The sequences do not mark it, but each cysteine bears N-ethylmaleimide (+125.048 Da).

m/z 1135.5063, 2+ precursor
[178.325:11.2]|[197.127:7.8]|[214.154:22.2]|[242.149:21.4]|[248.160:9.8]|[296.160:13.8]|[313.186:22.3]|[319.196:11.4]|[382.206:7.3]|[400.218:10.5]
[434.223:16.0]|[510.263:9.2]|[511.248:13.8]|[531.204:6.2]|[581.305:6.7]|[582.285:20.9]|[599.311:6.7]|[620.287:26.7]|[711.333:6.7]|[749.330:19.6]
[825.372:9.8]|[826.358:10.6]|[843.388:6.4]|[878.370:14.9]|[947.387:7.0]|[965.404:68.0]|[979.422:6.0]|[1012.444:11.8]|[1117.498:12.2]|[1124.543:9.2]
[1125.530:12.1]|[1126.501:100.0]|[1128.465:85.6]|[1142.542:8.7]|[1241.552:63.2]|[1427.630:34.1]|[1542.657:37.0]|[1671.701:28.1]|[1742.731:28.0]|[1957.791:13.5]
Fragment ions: 248.16 is y(2), 319.20 is y(3), 434.22 is y(4), 620.29 is y(6), 749.33 is y(7), 878.37 is y(8), 965.40 is y(9), 1128.47 is y(10), 1241.55 is y(11), 1427.63 is y(12), 1542.66 is y(13), 1671.70 is y(14), 1742.73 is y(15), 979.42 is y(17)(2+), 242.15 is b(2), 313.19 is b(3), 400.22 is b(4), 599.31 is b(6), 843.39 is b(8), 1142.54 is b(10), 947.39 is y(9)-18, 296.16 is b(3)-17, 382.21 is b(4)-18, 510.26 is b(5)-18, 511.25 is b(5)-17, 581.31 is b(6)-18, 582.29 is b(6)-17, 711.33 is b(7)-17, 825.37 is b(8)-18, 826.36 is b(8)-17, 1012.44 is b(9)-17, 1124.54 is b(10)-18, 1125.53 is b(10)-17, 214.15 is a(2), 1126.50 is p-18(2+)
Rank 1: QLASQAEDWLYSEEGEDATK, probability 0.99
Elemental formula: C97H144N24O39; Backbone bonds with an ion: 16 of 19; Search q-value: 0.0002

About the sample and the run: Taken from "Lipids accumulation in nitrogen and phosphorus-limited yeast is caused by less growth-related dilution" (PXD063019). The study covers Yarrowia lipolytica and Rhodotorula toruloides. Sample details: strain: IFO0880; material: cells; method: label-free data-dependent acquisition, Orbitrap Fusion Lumos. Proteins were cut into peptides with trypsin. Which fragmentation method? HCD.